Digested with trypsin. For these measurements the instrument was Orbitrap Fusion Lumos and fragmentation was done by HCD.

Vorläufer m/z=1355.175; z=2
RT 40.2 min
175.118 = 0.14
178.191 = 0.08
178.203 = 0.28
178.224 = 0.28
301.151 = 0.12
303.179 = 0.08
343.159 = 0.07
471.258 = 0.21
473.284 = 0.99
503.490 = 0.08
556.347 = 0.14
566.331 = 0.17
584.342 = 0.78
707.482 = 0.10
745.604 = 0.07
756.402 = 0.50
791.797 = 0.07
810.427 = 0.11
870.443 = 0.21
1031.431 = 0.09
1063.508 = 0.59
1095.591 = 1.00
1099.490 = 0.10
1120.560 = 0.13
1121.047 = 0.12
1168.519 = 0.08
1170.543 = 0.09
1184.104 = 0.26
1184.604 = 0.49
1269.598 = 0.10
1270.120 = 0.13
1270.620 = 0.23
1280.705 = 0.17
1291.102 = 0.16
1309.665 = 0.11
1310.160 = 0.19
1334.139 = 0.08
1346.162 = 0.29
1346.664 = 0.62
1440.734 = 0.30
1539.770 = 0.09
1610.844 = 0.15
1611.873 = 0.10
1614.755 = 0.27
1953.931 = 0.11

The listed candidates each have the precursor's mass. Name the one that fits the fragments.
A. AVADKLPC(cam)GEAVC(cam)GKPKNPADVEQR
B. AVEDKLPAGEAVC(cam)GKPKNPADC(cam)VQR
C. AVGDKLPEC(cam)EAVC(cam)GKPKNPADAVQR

AVGDKLPEC(cam)EAVC(cam)GKPKNPADAVQR, labeled C. The b and y ions that match come to 3 for A, 4 for B and 21 for C.

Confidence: 99%
Annotation: 1095.591 = y10 | 473.284 = y4 | 584.342 = b6 | 1346.664 = p-NH3²⁺ | 1063.508 = y19²⁺ | 756.402 = y7 | 1184.604 = y21²⁺ 13C | 1440.734 = y13 | 1346.162 = p-H2O²⁺ | 1614.755 = b15 | 1184.104 = y21²⁺ | 1270.620 = y23²⁺ 13C | 870.443 = y8 | 471.258 = b5 | 1280.705 = y12 | 566.331 = b6-H2O | 1610.844 = y15 | 556.347 = a6 | 175.118 = y1 | 1270.120 = y23²⁺ | 301.151 = internal-GDK | 810.427 = b8 | 1953.931 = b18 | 1099.490 = b10 | 1269.598 = b12 | 1170.543 = b11 | 303.179 = y2 | 343.159 = b4